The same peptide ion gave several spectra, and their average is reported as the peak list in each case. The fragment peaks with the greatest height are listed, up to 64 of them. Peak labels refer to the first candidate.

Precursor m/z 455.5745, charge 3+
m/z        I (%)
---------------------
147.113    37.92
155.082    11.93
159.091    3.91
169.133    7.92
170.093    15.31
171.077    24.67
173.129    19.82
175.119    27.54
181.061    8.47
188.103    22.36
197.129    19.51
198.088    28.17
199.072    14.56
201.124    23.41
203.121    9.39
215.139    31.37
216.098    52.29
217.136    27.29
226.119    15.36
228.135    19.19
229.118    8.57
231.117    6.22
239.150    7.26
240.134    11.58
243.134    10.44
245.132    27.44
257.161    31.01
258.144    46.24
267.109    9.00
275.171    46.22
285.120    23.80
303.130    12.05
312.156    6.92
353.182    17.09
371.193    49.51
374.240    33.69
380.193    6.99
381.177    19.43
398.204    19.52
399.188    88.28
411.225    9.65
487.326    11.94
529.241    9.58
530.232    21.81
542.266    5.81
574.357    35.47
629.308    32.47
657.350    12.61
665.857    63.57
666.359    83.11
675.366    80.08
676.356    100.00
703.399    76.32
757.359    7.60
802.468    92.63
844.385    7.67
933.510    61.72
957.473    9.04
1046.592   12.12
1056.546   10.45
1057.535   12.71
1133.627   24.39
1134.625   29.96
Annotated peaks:
y1 147.113
a2 188.103
b2-H2O 198.088
b2-NH3 199.072
b2 216.098
y2-H2O 257.161
y2-NH3 258.144
y2 275.171
b3-H2O 285.120
b3 303.130
y3 374.240
b4-H2O 398.204
b4-NH3 399.188
y4 487.326
y5 574.357
y6 703.399
y7 802.468
Sequences that fit:
* QSSLM(ox)VESLVQK 99%
Modifications: oxidation on M5
Chemical formula: C57H101N15O21S
Monoisotopic mass: 1363.7017 Da
Explained intensity: 39%
Protein's organism: Escherichia coli
Order taken from the database: Q1-S2, L4-M5

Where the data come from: The specimen is from Escherichia coli. These are HCD spectra.